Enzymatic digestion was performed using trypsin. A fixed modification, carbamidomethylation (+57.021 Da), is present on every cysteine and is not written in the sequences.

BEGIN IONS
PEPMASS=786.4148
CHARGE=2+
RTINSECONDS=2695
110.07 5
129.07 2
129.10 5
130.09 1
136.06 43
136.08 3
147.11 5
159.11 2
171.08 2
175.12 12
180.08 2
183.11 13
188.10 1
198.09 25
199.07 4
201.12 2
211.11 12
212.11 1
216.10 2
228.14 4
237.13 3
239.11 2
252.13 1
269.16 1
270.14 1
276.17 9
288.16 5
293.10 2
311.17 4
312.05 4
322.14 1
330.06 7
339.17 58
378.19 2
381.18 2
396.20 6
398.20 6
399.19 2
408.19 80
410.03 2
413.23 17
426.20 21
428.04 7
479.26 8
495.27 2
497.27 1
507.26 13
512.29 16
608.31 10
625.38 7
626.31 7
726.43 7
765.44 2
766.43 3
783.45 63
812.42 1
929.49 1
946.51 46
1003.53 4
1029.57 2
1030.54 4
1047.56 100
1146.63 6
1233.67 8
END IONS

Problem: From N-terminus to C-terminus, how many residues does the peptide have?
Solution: It contains 14 residues.

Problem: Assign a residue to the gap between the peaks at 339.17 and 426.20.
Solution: The peaks are 87.03 apart, matching serine (S) with residue mass 87.03.

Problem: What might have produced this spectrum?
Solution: {"(-17.03)-QVQSVTYGTIVHTR": "secure, 99%"}

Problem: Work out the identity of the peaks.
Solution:
  175.12 y1
  276.17 y2
  413.23 y3
  512.29 y4
  625.38 y5
  726.43 y6
  783.45 y7
  946.51 y8
  1047.56 y9
  1146.63 y10
  1233.67 y11
  211.11 b2
  339.17 b3
  426.20 b4
  626.31 b6
  396.20 y3-17
  495.27 y4-17
  765.44 y7-18
  929.49 y8-17
  1030.54 y9-17
  322.14 b3-17
  408.19 b4-18
  507.26 b5-18
  608.31 b6-18
  183.11 a2
  311.17 a3
  398.20 a4
  188.10 int(QS-28)
  198.09 int(QS-18)
  201.12 int(VT)
  216.10 int(QS)
  228.14 int(VQ)
  239.11 int(HT)
  270.14 int(SVT-18)
  288.16 int(SVT)
  110.07 imm(H)
  136.08 imm(Y)

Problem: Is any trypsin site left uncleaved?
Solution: None present.

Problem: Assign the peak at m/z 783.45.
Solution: The annotation at m/z 783.45 is y7, which stands for the last 7 residues (GTIVHTR), charge 1+.

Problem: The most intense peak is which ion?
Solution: The identity of the m/z 1047.56 peak is y9: the last 9 residues (TYGTIVHTR), charge 1+.